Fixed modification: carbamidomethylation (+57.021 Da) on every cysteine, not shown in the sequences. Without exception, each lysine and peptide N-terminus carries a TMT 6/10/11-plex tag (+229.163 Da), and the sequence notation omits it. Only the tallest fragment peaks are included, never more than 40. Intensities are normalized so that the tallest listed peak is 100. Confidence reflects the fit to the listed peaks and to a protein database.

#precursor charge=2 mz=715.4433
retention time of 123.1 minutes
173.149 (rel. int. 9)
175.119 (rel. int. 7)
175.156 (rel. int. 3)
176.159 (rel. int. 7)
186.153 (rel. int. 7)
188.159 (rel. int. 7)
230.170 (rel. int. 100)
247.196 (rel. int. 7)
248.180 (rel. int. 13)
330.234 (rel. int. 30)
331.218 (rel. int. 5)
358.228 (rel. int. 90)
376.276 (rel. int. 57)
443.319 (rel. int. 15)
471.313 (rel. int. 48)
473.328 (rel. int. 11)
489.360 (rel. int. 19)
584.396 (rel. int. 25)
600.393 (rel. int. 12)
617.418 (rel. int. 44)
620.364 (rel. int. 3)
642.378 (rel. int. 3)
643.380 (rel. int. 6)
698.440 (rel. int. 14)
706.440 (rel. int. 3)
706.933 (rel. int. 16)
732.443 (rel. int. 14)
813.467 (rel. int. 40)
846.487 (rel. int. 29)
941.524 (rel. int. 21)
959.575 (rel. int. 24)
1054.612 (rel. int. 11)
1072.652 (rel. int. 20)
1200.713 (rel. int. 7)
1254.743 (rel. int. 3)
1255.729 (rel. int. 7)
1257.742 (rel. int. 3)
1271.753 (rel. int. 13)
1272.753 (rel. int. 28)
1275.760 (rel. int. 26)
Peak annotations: 230.170 = cleaved tag | 358.228 = b1 | 376.276 = y1 | 471.313 = b2 | 617.418 = y3 | 813.467 = b5 | 330.234 = a1 | 846.487 = y5 | 584.396 = b3 | 959.575 = y6 | 941.524 = b6 | 1072.652 = y7 | 489.360 = y2 | 706.933 = prec-17^2 | 443.319 = a2 | 698.440 = b4 | 732.443 = y4 | 600.393 = y3-17 | 1054.612 = b7 | 706.440 = prec-18^2
Peptide matches:
  QILNDQLK	99%
Formula: C58[13C]8H114N14[15N]2O18
Explained intensity: 78%
Backbone bonds with an ion: 7 of 7
Protein: Intersectin-1 (ITSN1, Q15811)
Location: 546-553
Order not shown by the fragments: none

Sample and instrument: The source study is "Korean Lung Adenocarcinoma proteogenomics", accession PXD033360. This one is from Homo sapiens. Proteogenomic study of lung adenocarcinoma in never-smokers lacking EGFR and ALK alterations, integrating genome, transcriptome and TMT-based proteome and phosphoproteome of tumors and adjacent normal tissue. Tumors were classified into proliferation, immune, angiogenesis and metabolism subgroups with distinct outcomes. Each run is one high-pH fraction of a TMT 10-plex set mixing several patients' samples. Experimental condition: material: lung tissue; clinical group: never-smoker lung adenocarcinoma without EGFR or ALK alteration; extract: tryptic peptides, high-pH reversed-phase fraction, global proteome; fraction: 6. Peptides were generated by digestion with trypsin. Spectra were acquired by HCD fragmentation; the instrument was Q Exactive.